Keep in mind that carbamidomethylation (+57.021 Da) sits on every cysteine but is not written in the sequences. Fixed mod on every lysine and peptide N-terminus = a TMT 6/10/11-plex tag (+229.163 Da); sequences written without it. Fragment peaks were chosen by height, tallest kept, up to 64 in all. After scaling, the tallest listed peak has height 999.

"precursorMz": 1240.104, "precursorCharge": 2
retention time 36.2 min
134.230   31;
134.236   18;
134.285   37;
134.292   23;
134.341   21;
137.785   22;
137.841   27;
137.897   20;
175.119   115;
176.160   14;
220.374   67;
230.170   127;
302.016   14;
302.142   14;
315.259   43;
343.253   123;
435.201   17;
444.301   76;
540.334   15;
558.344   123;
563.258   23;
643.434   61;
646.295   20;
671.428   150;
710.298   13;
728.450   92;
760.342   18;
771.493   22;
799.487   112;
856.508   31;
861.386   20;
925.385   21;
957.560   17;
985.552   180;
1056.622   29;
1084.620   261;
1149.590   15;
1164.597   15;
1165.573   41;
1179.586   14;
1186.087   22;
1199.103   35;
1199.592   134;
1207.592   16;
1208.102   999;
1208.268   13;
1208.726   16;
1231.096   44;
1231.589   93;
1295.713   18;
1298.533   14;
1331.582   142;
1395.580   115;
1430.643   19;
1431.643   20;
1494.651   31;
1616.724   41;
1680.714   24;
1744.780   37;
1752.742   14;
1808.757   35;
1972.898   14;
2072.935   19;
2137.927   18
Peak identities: y1+ +R (175.119); y3+ +ME (435.201); y4+ +Q (563.258); y5+ +M(ox) (710.298); y7+ +TN (925.385); y10+ +NCV (1298.533); y11+ +P (1395.580); y12+ +V (1494.651); y14+ +GE (1680.714); y16+ +GA (1808.757); b1+ +L (343.253); b2+ +T (444.301); b3+ +N (558.344); b4+ +L (671.428); b5+ +G (728.450); b6+ +A (799.487); b7+ +G (856.508); b8+ +E (985.552); b9+ +V (1084.620); b11+ +PN (1295.713); y5-CH4SO+ (646.295); y6-CH4SO+ (760.342); y7-CH4SO+ (861.386); y11-CH4SO+ (1331.582); y12-CH4SO+ (1430.643); y14-CH4SO+ (1616.724); y16-CH4SO+ (1744.780); y19-CH4SO+ (2072.935); b3-H2O+ (540.334); a1+ (315.259); a4+ (643.434); a6+ (771.493); a8+ (957.560); a9+ (1056.622); p-CH4SO++ (1208.102); p-H2O++ (1231.096); p-NH3++ (1231.589); tag ion (230.170); y12-CH4SO+ M+1 (1431.643)
Top hit: LTNLGAGEVPNCVTNM(ox)QMER, 0.99
Mods: oxidation on M16 | Elemental formula: C98[13C]4H172N29[15N]O35S3 | Theoretical neutral mass: 2478.1868 Da | Explained intensity: 83% | Bonds covered: 16 of 19 | From protein: CoB--CoM heterodisulfide reductase iron-sulfur subunit A family protein (DQK91_00235, A0A6P1ZKR0) | Precursor neutral mass: 2478.193 Da | Residues whose order the peaks leave open: C12-V13, T14-N15, M18-E19

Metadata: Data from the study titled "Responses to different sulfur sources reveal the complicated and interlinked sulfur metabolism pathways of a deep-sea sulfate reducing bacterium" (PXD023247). Source organism: Oceanidesulfovibrio marinus. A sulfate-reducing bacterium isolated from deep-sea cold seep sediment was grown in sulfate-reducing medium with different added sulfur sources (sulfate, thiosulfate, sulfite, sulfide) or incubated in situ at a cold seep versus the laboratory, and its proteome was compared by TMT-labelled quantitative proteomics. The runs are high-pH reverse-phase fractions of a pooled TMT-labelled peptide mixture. Sample conditions: run type: fraction series; strain: CS1; material: cells. Enzymatic digestion was performed using trypsin. MS instrument: Q Exactive Plus | fragmentation: HCD.